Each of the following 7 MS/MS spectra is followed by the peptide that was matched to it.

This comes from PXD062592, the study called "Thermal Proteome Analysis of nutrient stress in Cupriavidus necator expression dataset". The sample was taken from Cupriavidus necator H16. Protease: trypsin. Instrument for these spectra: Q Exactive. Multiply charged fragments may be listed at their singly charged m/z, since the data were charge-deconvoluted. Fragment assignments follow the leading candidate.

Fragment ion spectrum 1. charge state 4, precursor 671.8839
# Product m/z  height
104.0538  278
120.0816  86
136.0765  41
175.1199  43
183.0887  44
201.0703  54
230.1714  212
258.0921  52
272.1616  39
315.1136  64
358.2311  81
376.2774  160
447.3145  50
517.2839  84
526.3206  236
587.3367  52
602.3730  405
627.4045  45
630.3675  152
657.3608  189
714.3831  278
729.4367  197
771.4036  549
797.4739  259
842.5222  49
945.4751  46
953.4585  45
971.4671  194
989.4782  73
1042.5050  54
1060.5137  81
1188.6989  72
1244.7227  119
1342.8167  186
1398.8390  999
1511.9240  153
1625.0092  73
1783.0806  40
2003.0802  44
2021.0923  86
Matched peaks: {"104.0538": "immonium M", "230.1714": "cleaved tag", "272.1616": "int. SAL", "358.2311": "b2", "376.2774": "y1", "526.3206": "b4", "587.3367": "int. K[TMT6plex]ND", "602.3730": "y3", "657.3608": "b5", "714.3831": "b6", "771.4036": "b7", "797.4739": "int. PIK[TMT6plex]ND", "971.4671": "b9-H2O", "989.4782": "b9", "1042.5050": "b10-H2O", "1060.5137": "b10", "1188.6989": "y6", "1398.8390": "y8", "1511.9240": "y9", "1625.0092": "y10", "1783.0806": "y12"}
Match: [TMT6plex]-GAPAMGGMSALIPIK[TMT6plex]NDPEK[TMT6plex]
Confidence: almost certain, 99%
Alternative assignments: nothing close
Intensity explained: 75%
Bonds covered: 13 of 19
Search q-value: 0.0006
Neutral mass: 2683.506 Da

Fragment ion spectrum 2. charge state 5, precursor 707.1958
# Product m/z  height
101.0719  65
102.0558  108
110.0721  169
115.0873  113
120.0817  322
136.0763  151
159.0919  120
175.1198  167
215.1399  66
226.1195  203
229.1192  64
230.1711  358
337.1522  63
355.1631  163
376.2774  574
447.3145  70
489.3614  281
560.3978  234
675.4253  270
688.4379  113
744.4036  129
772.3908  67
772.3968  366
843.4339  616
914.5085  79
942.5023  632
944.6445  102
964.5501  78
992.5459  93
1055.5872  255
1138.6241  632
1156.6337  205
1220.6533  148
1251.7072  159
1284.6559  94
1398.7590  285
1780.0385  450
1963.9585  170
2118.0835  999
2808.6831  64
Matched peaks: {"101.0719": "immonium Q", "102.0558": "immonium E", "110.0721": "immonium H", "120.0817": "immonium F", "136.0763": "immonium Y", "215.1399": "int. IT", "226.1195": "int. PQ", "229.1192": "int. ID", "230.1711": "cleaved tag", "337.1522": "int. EPQ-H2O", "355.1631": "int. EPQ", "376.2774": "y1", "489.3614": "y2", "560.3978": "y3", "675.4253": "y4", "744.4036": "a5", "772.3968": "b5", "843.4339": "b6", "914.5085": "a7", "942.5023": "b7", "1055.5872": "b8", "1138.6241": "b9-H2O", "1156.6337": "b9", "1251.7072": "b10-H2O", "1398.7590": "b11", "1780.0385": "y12"}
Match: [TMT6plex]-GQYGHAVITLEPQEPGK[TMT6plex]GFEFIDAIK[TMT6plex]
Confidence: highly likely, 90%
Alternative assignments: nothing close
Intensity explained: 74%
Bonds covered: 11 of 25
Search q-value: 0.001
Neutral mass: 3530.943 Da

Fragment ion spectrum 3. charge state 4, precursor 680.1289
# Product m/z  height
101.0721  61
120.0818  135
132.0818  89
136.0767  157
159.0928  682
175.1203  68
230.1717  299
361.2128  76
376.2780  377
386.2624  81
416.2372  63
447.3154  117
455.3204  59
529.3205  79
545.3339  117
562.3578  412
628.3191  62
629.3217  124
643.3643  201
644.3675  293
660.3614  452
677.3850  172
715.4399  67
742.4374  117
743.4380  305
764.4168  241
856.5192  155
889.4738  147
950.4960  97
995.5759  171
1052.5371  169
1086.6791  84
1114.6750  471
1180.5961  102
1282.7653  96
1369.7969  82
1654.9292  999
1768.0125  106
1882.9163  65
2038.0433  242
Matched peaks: {"159.0928": "immonium W", "230.1717": "cleaved tag", "361.2128": "b1", "376.2780": "y1", "455.3204": "int. PK[TMT6plex]", "545.3339": "b3", "562.3578": "y2", "660.3614": "b4", "677.3850": "y3", "764.4168": "y4", "950.4960": "y5", "1086.6791": "a6", "1114.6750": "b6", "1282.7653": "b8", "1369.7969": "b9", "1654.9292": "b12", "1768.0125": "b13"}
Match: [TMT6plex]-MLADPK[TMT6plex]PASLGDIWSDWK[TMT6plex]
Confidence: almost certain, 99%
Alternative assignments: nothing close
Intensity explained: 61%
Bonds covered: 12 of 17
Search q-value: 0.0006
Neutral mass: 2716.486 Da

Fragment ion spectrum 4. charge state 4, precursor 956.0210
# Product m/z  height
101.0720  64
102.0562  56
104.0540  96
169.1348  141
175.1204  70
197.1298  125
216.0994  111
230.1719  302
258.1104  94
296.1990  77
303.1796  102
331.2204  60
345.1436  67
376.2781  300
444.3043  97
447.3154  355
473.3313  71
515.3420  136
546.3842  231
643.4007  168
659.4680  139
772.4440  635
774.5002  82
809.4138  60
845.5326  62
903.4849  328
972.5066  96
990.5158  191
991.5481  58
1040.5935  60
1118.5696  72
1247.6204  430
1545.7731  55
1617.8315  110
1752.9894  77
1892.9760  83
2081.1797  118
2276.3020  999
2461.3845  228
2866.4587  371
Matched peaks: {"101.0720": "immonium Q", "102.0562": "immonium E", "104.0540": "immonium M", "169.1348": "int. PV-CO", "197.1298": "int. PV", "216.0994": "int. SQ", "230.1719": "cleaved tag", "258.1104": "int. QE", "296.1990": "int. PVV", "331.2204": "b1", "345.1436": "int. SQE", "376.2781": "y1", "444.3043": "b2", "447.3154": "y2", "515.3420": "b3", "546.3842": "y3", "643.4007": "b4", "659.4680": "y4", "772.4440": "b5", "774.5002": "y5", "845.5326": "y6", "903.4849": "b6", "972.5066": "b7-H2O", "990.5158": "b7", "1040.5935": "y19^2+", "1118.5696": "b8", "1247.6204": "b9", "1545.7731": "b12", "1752.9894": "y16", "2276.3020": "y21", "2461.3845": "y23"}
Match: [TMT6plex]-TIAQEMSQELGQPVVVENRPGAGGNIAADLVAK[TMT6plex]
Confidence: almost certain, 99%
Alternative assignments: nothing close
Intensity explained: 85%
Bonds covered: 19 of 32
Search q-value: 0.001
Neutral mass: 3820.055 Da

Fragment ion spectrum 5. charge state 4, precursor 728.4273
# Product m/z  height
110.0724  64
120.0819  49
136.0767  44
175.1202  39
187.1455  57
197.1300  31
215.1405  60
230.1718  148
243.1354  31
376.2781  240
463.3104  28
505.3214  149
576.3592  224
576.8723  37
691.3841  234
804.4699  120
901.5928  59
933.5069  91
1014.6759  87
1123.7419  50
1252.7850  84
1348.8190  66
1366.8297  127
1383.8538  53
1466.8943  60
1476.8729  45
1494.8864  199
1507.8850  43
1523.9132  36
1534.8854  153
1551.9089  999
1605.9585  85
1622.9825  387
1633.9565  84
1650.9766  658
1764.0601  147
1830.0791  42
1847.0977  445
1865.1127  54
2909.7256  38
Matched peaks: {"110.0724": "immonium H", "187.1455": "int. IT-CO", "197.1300": "int. IT-H2O", "215.1405": "int. IT", "230.1718": "cleaved tag", "243.1354": "int. IE", "376.2781": "y1", "505.3214": "y2", "576.3592": "y3", "691.3841": "y4", "804.4699": "y5", "901.5928": "b4", "933.5069": "y6", "1014.6759": "b5", "1252.7850": "b7", "1348.8190": "b8-H2O", "1366.8297": "b8", "1466.8943": "a9", "1476.8729": "b9-H2O", "1494.8864": "b9", "1523.9132": "a10", "1534.8854": "b10-NH3", "1551.9089": "b10", "1622.9825": "a11", "1633.9565": "b11-NH3", "1650.9766": "b11", "1764.0601": "b12", "1847.0977": "b13-H2O", "1865.1127": "b13"}
Match: [TMT6plex]-SK[TMT6plex]VQLHTNQGVITIELDAEK[TMT6plex]
Confidence: almost certain, 99%
Alternative assignments: nothing close
Intensity explained: 91%
Bonds covered: 15 of 19
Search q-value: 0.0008
Neutral mass: 2909.680 Da

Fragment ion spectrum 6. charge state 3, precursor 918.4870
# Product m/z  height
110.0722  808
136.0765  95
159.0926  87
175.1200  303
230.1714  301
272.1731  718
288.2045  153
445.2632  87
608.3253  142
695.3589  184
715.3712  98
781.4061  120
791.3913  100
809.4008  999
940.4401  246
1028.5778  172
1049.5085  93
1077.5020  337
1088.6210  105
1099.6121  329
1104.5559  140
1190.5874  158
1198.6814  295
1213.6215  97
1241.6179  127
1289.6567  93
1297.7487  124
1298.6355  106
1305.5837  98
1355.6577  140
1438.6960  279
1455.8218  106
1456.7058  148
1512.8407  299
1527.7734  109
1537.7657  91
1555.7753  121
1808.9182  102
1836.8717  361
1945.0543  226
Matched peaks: {"110.0722": "immonium H", "136.0765": "immonium Y", "175.1200": "y1", "230.1714": "cleaved tag", "288.2045": "y2", "445.2632": "b2", "608.3253": "b3", "695.3589": "b4", "715.3712": "y6", "781.4061": "a5", "791.3913": "b5-H2O", "809.4008": "b5", "1028.5778": "y9", "1099.6121": "y10", "1104.5559": "b8", "1198.6814": "y11", "1213.6215": "a9", "1241.6179": "b9", "1297.7487": "y12", "1298.6355": "b10", "1355.6577": "b11", "1438.6960": "b12-H2O", "1455.8218": "y14", "1456.7058": "b12", "1512.8407": "y15", "1527.7734": "a13", "1537.7657": "b13-H2O", "1555.7753": "b13", "1808.9182": "b16-H2O", "1945.0543": "y19"}
Match: [TMT6plex]-TNYSNPPTHGGTVVATVLNSPELR
Confidence: almost certain, 99%
Alternative assignments: nothing close
Intensity explained: 74%
Bonds covered: 15 of 23
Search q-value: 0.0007
Neutral mass: 2752.439 Da

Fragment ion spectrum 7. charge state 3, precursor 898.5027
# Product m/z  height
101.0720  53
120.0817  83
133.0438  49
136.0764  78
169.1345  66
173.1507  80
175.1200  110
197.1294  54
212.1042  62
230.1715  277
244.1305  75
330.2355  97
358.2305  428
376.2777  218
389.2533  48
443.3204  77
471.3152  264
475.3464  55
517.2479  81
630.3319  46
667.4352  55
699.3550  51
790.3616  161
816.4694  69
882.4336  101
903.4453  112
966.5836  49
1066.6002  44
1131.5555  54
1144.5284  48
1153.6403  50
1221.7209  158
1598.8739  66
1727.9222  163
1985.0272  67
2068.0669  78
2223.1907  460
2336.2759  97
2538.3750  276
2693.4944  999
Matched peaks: {"101.0720": "immonium Q", "120.0817": "immonium F", "136.0764": "immonium Y", "169.1345": "int. PV-CO", "197.1294": "int. PV", "230.1715": "cleaved tag", "330.2355": "a1", "358.2305": "b1", "376.2777": "y1", "443.3204": "a2", "471.3152": "b2", "475.3464": "y2", "667.4352": "b4", "966.5836": "b7", "1221.7209": "y9", "1598.8739": "y12", "1727.9222": "y13", "2223.1907": "y18", "2336.2759": "y19", "2693.4944": "precursor"}
Match: [TMT6plex]-QIPVIADEYVDREFGTGVVK[TMT6plex]
Confidence: highly likely, 90%
Alternative assignments: nothing close
Intensity explained: 70%
Bonds covered: 8 of 19
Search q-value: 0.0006
Neutral mass: 2692.486 Da